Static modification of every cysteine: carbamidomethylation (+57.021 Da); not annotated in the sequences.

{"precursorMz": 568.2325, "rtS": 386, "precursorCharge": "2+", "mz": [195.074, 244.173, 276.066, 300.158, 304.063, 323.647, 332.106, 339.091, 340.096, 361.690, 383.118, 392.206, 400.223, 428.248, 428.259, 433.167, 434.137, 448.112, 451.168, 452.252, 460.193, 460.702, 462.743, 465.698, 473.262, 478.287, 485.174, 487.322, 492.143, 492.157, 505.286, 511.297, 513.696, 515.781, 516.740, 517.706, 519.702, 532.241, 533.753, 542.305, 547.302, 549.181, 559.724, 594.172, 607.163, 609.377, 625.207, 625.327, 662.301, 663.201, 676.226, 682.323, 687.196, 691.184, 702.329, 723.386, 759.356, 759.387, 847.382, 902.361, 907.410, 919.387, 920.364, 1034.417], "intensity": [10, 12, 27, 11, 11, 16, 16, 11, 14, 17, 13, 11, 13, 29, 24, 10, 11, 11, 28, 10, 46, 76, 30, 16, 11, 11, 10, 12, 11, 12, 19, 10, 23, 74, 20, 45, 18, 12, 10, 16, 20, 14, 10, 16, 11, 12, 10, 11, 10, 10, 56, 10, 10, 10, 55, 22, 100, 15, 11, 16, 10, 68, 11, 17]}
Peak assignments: 428.25 is y4, 542.31 is y5, 702.33 is y6, 759.36 is y7, 919.39 is y8, 460.19 is y8^2, 1034.42 is y9, 517.71 is y9^2, 434.14 is b4, 594.17 is b5, 902.36 is y8-NH3, 691.18 is b6-NH3, 559.72 is precursor-NH3^2, 332.11 is internal-GCN
Best candidate: TDCGCNPSPK (prob. 0.99)
Calculated monoisotopic mass: 1134.4434 Da | Explained intensity: 34% | Cleavages seen: 6 of 9 | Source protein: Lipid transfer protein EARLI 1 (EARLI1, Q39176) | Protein positions: 26-35 | Organism: Arabidopsis thaliana | Observed mass: 1134.450 Da | Specificity: one end was not made by the enzyme | Order taken from the database: P7-K10

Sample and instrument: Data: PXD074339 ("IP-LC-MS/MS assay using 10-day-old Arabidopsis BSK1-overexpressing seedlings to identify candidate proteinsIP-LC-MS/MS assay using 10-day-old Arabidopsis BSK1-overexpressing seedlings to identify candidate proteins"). Sample: Arabidopsis thaliana. Conditions of this sample: material: seedlings; time: 10 days; extract: anti-GFP immunoprecipitation. Protease used: trypsin. Instrument used: timsTOF Pro. Fragmentation used: CID.